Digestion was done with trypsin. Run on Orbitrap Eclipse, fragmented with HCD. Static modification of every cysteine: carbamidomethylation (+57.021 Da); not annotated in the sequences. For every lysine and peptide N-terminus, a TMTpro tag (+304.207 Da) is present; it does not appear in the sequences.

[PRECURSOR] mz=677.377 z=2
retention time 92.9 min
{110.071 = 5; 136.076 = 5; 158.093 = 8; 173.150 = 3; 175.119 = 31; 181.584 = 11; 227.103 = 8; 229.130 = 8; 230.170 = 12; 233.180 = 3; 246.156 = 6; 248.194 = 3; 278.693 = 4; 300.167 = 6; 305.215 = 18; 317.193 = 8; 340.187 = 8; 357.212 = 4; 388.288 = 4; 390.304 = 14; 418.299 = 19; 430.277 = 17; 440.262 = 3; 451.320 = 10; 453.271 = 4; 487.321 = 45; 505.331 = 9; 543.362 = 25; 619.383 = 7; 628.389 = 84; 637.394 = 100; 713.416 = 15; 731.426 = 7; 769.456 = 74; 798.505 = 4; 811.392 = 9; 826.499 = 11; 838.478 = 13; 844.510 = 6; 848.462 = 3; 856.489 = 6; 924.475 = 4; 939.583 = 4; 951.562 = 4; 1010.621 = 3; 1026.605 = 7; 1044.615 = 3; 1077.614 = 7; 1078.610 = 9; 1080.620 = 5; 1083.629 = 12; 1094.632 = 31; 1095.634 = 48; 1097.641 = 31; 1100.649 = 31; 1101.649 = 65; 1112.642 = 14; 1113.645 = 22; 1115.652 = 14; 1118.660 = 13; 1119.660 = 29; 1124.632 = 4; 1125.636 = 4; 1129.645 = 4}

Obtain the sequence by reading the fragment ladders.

A neutral mass of 1352.739 Da follows from the precursor at m/z 677.377 with charge 2+.

y ladder, starting at 19.018 for water plus a proton, read from the C-terminus:
y1 175.119: +156.101 = R
y2 246.156: +71.037 = A
y3 317.193: +71.037 = A
y4 430.277: +113.084 = L/I
y5 543.362: +113.085 = L/I
y7 769.456: +226.094 = a gap that may be E + P (this step gives no order)
The gap from the last y ion to the whole peptide (MH+) is 584.29, which corresponds to an open gap

Starting from a proton (1.007), the b series reads from the N-terminus:
b1 418.299: +417.292 = L/I with the terminal +304.21
b(n) 811.392: +393.093 = an open gap
b(n) 924.475: +113.083 = L/I

Between the cleavages of b 418.299 and y 769.456, by the precursor mass: 167.00 = S(+79.97)

Partial sequence: LS[+79.9663]{226.094}LLAAR. L stands for leucine or isoleucine, which have the same mass.

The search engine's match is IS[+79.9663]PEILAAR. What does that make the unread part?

The gap of 226.094 is PE, calculated 226.095.
The whole peptide comes to 1352.739 Da, against 1352.739 measured.

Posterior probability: 99%
Annotation: y1-NH3 (158.093), y1 (175.119), PE internal (227.103), y2-NH3 (229.130), y2 (246.156), y3-NH3 (300.167), cleaved tag (305.215), y3 (317.193), PEI internal (340.187), a1 (390.304), b1 (418.299), y4 (430.277), PEIL internal (453.271), b2-H3PO4 (487.321), y5 (543.362), parent-H3PO4^2+ (628.389), b4-H3PO4 (713.416), y7 (769.456), b4 (811.392), b5-H3PO4 (826.499), y8-H3PO4 (838.478), b5 (924.475), b6-H3PO4 (939.583), b7-H3PO4 (1010.621)